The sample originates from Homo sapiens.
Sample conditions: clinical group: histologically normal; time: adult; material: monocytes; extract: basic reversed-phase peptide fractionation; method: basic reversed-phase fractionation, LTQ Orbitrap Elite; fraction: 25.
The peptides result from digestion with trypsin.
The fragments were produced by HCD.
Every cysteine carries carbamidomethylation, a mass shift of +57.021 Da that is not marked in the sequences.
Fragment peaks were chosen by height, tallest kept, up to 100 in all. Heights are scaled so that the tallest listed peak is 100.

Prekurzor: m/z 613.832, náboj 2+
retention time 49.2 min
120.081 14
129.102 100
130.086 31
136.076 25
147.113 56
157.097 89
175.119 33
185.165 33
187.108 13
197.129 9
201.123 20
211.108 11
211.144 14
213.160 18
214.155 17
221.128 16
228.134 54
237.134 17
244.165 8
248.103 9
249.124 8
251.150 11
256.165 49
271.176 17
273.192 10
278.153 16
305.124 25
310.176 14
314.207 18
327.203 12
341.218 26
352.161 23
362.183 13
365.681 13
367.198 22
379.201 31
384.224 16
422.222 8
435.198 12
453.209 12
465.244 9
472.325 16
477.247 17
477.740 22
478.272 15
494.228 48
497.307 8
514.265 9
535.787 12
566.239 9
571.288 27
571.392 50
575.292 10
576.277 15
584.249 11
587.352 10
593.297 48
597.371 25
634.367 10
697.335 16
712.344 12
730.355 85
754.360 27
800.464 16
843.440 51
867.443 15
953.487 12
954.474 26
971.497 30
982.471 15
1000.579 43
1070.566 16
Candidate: [+43.0058]-LVQIHVDTMK [99%]
Mods: carbamylation on the N-terminus | Theoretical neutral mass: 1225.6489 Da | Bonds covered: 9 of 9 | Source protein: Deoxynucleoside triphosphate triphosphohydrolase SAMHD1 (SAMHD1, Q9Y3Z3) | Protein's organism: Homo sapiens | Residues whose order the peaks leave open: none
Ion assignments: y1 +K at 147.113, y2 +M at 278.153, y3 +T at 379.201, y4 +D at 494.228, y5 +V at 593.297, y6 +H at 730.355, y6^2 at 365.681, y7 +I at 843.440, y7^2 at 422.222, y8 +Q at 971.497, y9 +V at 1070.566, y9^2 at 535.787, b1 +[+43.0058]-L at 157.097, b2 +V at 256.165, b3 +Q at 384.224, b4 +I at 497.307, b5 +H at 634.367, y1-NH3 at 130.086, y6-H2O at 712.344, y8-H2O at 953.487, y8-NH3 at 954.474, y8-H2O^2 at 477.247, y8-NH3^2 at 477.740, b3-NH3 at 367.198, a1 at 129.102, int. VQ at 228.134, int. HV at 237.134, int. IH at 251.150, int. VQI at 341.218, int. HVD at 352.161, int. HVDT at 453.209, int. IHVD at 465.244